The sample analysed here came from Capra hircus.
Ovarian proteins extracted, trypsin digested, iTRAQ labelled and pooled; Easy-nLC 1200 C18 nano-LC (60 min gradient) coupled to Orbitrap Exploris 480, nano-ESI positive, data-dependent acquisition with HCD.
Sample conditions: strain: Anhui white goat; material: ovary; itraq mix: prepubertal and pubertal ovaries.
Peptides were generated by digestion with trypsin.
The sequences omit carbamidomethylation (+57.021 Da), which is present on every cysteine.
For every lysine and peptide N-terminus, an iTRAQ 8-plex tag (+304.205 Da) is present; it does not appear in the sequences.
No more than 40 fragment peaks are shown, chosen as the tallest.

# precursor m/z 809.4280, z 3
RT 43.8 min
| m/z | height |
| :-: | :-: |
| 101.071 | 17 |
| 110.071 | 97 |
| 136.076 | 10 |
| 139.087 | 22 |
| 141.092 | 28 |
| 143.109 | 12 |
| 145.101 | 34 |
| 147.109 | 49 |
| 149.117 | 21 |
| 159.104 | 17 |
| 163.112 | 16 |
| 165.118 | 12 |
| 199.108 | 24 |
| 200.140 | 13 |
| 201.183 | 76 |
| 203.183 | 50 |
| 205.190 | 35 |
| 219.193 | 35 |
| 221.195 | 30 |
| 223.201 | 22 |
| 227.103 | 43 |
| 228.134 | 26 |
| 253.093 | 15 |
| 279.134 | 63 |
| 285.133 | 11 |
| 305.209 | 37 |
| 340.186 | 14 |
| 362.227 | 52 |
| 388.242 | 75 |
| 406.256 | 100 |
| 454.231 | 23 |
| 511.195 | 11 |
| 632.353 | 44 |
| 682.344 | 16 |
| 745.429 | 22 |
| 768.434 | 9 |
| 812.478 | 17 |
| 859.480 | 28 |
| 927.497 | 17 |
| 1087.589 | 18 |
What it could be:
1. TPELNLDQFHDKTPY (secure)
Modified residues: only the fixed ones; Calculated mass: 2425.2739 Da; Precursor error: -4.8 ppm; Specificity: one end was not made by the enzyme
Identified fragments:
b1	406.256
imm. H	110.071
y2	279.134
b3	632.353
intact tag	305.209
b5	859.480
PELN internal	454.231
b4	745.429
b7	1087.589
y5	927.497
y4	812.478
imm. Q	101.071
PEL internal	340.186
imm. Y	136.076